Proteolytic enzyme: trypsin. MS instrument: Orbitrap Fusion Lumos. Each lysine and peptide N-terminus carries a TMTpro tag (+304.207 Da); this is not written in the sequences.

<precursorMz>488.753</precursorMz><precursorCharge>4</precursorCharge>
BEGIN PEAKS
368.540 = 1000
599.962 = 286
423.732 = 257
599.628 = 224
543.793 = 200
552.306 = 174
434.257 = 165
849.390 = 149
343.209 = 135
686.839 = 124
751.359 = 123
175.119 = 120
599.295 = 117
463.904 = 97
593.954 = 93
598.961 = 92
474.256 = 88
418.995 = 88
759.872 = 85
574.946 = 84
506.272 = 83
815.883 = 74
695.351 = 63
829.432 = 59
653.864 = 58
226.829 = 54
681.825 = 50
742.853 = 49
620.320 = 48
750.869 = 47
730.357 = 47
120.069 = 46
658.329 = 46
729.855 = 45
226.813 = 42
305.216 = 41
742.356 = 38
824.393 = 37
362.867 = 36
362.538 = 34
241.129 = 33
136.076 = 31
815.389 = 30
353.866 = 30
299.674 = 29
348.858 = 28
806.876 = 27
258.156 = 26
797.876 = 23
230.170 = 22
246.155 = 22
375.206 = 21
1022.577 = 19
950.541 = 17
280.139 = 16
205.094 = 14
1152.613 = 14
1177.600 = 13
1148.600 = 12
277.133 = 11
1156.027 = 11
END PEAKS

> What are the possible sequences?
1) EEGNDTRPSRYPAR, very high, 99%

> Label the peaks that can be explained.
175.119 y1, 246.155 y2, 343.209 y3, 506.272 y4, 375.206 y6(2+), 423.732 y7(2+), 552.306 y9(2+), 368.540 y9(3+), 695.351 y12(2+), 463.904 y12(3+), 759.872 y13(2+), 434.257 b1, 620.320 b3, 849.390 b5, 829.432 y7-NH3, 543.793 y9-NH3(2+), 658.329 y11-NH3(2+), 686.839 y12-NH3(2+), 750.869 y13-H2O(2+), 751.359 y13-NH3(2+), 258.156 internal-TR, 136.076 imm. Y, 305.216 intact tag

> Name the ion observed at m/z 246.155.
The peak at m/z 246.155 belongs to y2, i.e. the last 2 residues (AR), charge 1+.

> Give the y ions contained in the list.
y1, y2, y3, y4, y6, y7, y9, y12 and y13.

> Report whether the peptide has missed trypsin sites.
1; cleavage was missed after R10.

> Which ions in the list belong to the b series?
b1, b3 and b5.